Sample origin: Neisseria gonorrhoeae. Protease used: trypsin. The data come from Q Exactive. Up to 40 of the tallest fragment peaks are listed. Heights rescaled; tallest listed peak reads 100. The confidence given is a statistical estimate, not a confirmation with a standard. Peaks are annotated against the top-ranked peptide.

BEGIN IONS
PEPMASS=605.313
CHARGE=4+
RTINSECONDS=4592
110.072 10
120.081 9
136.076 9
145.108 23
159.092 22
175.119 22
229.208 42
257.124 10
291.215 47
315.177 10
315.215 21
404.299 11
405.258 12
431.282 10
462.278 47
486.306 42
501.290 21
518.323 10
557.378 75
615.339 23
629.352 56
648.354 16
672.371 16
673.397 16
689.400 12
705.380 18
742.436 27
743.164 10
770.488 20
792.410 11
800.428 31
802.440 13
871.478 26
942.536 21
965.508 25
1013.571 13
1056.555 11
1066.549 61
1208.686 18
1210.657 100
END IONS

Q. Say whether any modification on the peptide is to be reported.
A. Yes, an iTRAQ 4-plex tag on the N-terminus and an iTRAQ 4-plex tag on K21.

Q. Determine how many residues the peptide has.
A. Number of residues: 21.

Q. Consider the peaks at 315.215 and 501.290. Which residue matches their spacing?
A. It works out to 186.075, which fits tryptophan (W) (residue mass 186.079).

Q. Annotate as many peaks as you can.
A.
- y1 +K(itraq4), 291.22
- y2 +N, 405.26
- y3 +G, 462.28
- y4 +W, 648.35
- y5 +G, 705.38
- y6 +S, 792.41
- b2 +(itraq4)-AV, 315.22
- b3 +W, 501.29
- b4 +Q, 629.35
- b5 +L, 742.44
- b6 +E, 871.48
- b8 +QG, 1056.56
- internal QGA, 257.12
- W immonium, 159.09
- tag ion, 145.11

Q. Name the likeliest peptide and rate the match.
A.
  (itraq4)-AVWQLEQGASVAGANSGWGNK(itraq4) - 0.99
Likely interfering peptide: (itraq4)-LLDEGQAGDNVGVLLR (3+, m/z 605.00): y1 175.12, b3 486.31, y5 557.38, b5 672.37, y7 770.49, b6 800.43, y9 942.54, y10 1013.57